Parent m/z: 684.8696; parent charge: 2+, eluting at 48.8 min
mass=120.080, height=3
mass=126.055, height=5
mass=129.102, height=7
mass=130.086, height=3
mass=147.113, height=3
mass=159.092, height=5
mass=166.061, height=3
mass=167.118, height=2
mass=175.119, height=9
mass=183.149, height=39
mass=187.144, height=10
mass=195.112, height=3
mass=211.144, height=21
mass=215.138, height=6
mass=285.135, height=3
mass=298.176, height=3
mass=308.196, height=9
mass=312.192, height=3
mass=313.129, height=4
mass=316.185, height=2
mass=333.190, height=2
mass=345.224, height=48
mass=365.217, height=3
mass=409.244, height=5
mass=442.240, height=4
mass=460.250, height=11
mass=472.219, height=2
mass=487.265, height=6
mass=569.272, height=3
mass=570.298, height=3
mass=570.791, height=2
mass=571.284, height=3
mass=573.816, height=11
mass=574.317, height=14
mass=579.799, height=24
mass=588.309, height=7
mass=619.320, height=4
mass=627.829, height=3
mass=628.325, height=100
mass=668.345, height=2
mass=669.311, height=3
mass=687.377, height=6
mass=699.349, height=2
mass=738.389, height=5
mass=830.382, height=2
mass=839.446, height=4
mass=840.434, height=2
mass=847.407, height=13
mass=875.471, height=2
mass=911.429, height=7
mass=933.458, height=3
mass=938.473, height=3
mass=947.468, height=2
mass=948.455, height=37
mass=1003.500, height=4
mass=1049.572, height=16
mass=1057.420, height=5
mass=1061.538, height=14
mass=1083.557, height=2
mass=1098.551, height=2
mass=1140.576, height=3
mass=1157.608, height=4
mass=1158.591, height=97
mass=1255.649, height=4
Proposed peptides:
#1 IPPITC(+57.02)VQN(+0.98)GLR (0.99)
Modifications: carbamidomethylation on C6 and deamidation on N9; Chemical formula: C59H101N17O18S; Calculated mass: 1367.7231 Da; Precursor mass error: +1.1 ppm; Share of listed intensity explained: 77%; Bonds covered: 10 of 11; Taxon: Homo sapiens; Observed mass: 1367.725 Da; Order taken from the database: G10-L11
Identified fragments: PP-CO internal 167.118; y1 175.119; a2 183.149; IT-CO internal 187.144; PP internal 195.112; b2 211.144; IT internal 215.138; b3 308.196; PIT internal 312.192; y3 345.224; PPIT internal 409.244; y4-H2O 442.240; y4 460.250; PITC(+57.02) internal 472.219; PPITC(+57.02) internal 569.272; y10-H2O^2 570.791; y5-NH3 571.284; y10^2 579.799; y5 588.309; y11-H2O^2 619.320; y11^2 628.325; PPITC(+57.02)V internal 668.345; y6 687.377; PITC(+57.02)VQ internal 699.349; y7-NH3 830.382; y7 847.407; y8 948.455; y9 1061.538; y10-H2O 1140.576; y10 1158.591; y11 1255.649

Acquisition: The sample comes from Homo sapiens. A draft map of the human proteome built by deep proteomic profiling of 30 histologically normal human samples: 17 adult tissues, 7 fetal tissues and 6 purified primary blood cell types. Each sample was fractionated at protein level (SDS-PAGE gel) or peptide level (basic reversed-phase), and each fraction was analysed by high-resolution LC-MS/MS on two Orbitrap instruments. Conditions of this sample: clinical group: histologically normal; time: fetal; material: gut; extract: basic reversed-phase peptide fractionation; method: basic reversed-phase fractionation, LTQ Orbitrap Elite; fraction: 22. MS/MS fragmentation: HCD.